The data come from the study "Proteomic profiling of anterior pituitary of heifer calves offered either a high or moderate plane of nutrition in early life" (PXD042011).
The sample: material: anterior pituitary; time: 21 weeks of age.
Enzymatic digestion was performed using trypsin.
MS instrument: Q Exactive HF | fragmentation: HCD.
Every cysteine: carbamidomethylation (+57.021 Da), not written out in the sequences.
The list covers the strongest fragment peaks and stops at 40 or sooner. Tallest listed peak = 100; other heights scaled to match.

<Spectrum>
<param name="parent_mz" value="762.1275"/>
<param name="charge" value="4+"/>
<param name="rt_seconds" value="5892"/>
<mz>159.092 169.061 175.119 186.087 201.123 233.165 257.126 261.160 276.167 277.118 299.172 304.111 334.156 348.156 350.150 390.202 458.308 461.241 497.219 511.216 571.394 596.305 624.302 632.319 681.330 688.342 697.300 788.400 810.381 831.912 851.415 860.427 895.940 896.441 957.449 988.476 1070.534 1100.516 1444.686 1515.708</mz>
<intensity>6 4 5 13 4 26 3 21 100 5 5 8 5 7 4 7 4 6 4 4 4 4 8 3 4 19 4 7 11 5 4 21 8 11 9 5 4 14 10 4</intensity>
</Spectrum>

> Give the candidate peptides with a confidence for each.
IFEAYWFLGQAGSSIPSTWPRPYDTR
Match probability: 99%
Could also be: none found

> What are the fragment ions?
276.17 y_2 | 233.17 a_2 | 261.16 b_2 | 860.43 y_15^2 | 688.34 y_11^2 | 186.09 internal GQ | 896.44 y_16^2 iso1 | 810.38 b_6 | 957.45 b_7 | 895.94 y_16^2 | 624.30 b_5 | 348.16 internal FEA | 390.20 b_3 | 788.40 y_13^2 | 159.09 imm(W) | 461.24 b_4 | 175.12 y_1 | 334.16 internal WF | 299.17 internal LGQ | 988.48 y_18^2 | 277.12 internal FE | 831.91 y_14^2 | 350.15 internal YW | 1070.53 b_8 | 201.12 internal SI | 851.42 y_15-18^2 | 596.31 a_5 | 511.22 internal FEAY | 497.22 internal YWF | 257.13 internal GQA

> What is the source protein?
5'-3' exonuclease PLD3 (PLD3, Q2KJJ8), residues 247 to 272.